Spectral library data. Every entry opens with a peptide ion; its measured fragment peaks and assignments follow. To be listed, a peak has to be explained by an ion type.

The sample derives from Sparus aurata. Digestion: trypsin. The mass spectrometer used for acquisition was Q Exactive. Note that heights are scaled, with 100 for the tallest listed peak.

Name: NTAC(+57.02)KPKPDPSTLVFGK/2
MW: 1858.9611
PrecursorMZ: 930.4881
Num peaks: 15
129.101 89 y1-18
147.112 39 y1
204.134 34 y2
216.097 95 b2
351.201 80 y3
399.224 19 internal PSTL
447.162 32 b4
450.268 34 y4
498.288 21 internal PSTLV
755.385 24 b14^2+
848.480 100 y8
921.977 31 parent-17^2+
1012.485 74 b9
1060.563 52 y10
1285.706 70 y12
Certainty: 99%

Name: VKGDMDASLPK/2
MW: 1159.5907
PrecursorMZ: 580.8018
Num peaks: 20
84.081 26 immonium K-17
86.097 22 immonium L/I
101.107 2 immonium K
104.053 2 immonium M
129.102 100 y1-18
130.086 7 y1-17
147.112 15 y1
211.144 2 b2-17
226.154 7 y2-18
228.170 6 b2
244.165 31 y2
357.248 3 y3
400.217 1 b4
444.280 2 y4
515.317 3 y5
522.753 2 y10-17^2+
761.382 3 y7
876.407 2 y8
917.434 1 b9
933.430 21 y9
Certainty: 99%

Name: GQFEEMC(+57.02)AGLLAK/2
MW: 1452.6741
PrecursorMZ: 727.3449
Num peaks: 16
120.081 49 immonium F
129.065 23 internal AG
129.102 16 y1-18
147.112 18 y1
169.060 39 b2-17
186.087 100 b2
218.150 32 y2
277.117 21 internal FE
331.233 19 y3
402.177 19 internal C(+57.02)AGL
501.341 30 y5
572.377 24 y6
732.403 24 y7
992.483 43 y9
1121.527 23 y10
1268.597 23 y11
Certainty: 99%

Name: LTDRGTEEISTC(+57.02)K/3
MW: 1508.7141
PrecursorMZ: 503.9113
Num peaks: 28
129.101 58 y1-18
130.085 24 y1-17
133.042 23 immonium C(cam)
147.112 43 y1
173.127 9 internal IS-28
183.111 7 internal IS-18
187.143 24 a2
197.127 8 b2-18
201.122 11 internal IS
215.137 14 b2
217.080 7 internal TD
262.084 9 internal TC(+57.02)
289.130 10 y2-18
307.141 65 y2
408.188 29 y3
477.209 7 y4-18
495.219 100 y4
590.780 7 y10^2+
608.303 27 y5
644.335 10 b6
648.292 29 y11^2+
689.811 18 y12-18^2+
698.817 73 y12^2+
737.342 13 y6
745.375 9 a7
773.373 38 b7
874.419 19 a8
902.414 66 b8
Certainty: 99%